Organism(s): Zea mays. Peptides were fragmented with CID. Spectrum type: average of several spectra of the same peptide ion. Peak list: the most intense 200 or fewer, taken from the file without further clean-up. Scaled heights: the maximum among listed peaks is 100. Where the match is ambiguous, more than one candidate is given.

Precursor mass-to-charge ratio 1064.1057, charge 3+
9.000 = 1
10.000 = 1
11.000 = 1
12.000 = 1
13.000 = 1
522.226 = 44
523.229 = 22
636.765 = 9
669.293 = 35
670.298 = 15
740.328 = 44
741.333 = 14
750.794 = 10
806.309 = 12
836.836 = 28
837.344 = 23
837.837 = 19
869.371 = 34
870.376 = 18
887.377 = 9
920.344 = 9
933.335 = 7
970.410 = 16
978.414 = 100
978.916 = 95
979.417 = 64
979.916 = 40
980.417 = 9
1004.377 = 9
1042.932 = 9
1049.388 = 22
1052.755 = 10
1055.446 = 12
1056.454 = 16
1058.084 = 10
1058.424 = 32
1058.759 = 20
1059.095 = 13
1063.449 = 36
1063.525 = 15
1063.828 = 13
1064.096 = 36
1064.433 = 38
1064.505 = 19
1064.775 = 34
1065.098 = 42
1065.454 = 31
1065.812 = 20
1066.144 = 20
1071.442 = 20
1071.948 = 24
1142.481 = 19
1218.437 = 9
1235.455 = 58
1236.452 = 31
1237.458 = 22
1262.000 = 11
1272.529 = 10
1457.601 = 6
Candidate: SQASTSDENEGEPSVSQDAESWEAFC[+57.0215]QSK [high, 90%]
Modified residues: carbamidomethylation on C26 | Elemental formula: C129H192N36O57S | Theoretical neutral mass: 3189.2953 Da | Intensity explained: 79%
What each peak is: 978.414 [y17(2+)] | 978.916 [y17(2+) isotope] | 979.417 [y17(2+) 2nd isotope] | 1235.455 [b12] | 522.226 [y4] | 740.328 [y6] | 1065.098 [parent(3+) 3rd isotope] | 979.916 [y17(2+) 3rd isotope] | 1064.433 [parent(3+) isotope] | 1064.096 [parent(3+)] | 669.293 [y5] | 869.371 [y7] | 1064.775 [parent(3+) 2nd isotope] | 1058.424 [parent-17(3+)] | 1236.452 [b12 isotope] | 836.836 [y14(2+)] | 1071.948 [y19(2+) isotope] | 837.344 [y14(2+) isotope] | 523.229 [y4 isotope] | 1049.388 [b10] | 1237.458 [b12 2nd isotope] | 1058.759 [parent-17(3+) isotope] | 1071.442 [y19(2+)] | 837.837 [y14(2+) 2nd isotope] | 1142.481 [y9] | 870.376 [y7 isotope] | 670.298 [y5 isotope] | 741.333 [y6 isotope] | 1059.095 [parent-17(3+) 2nd isotope] | 806.309 [b8] | 1055.446 [y8] | 1058.084 [parent-18(3+)] | 920.344 [b9] | 1042.932 [y18(2+)]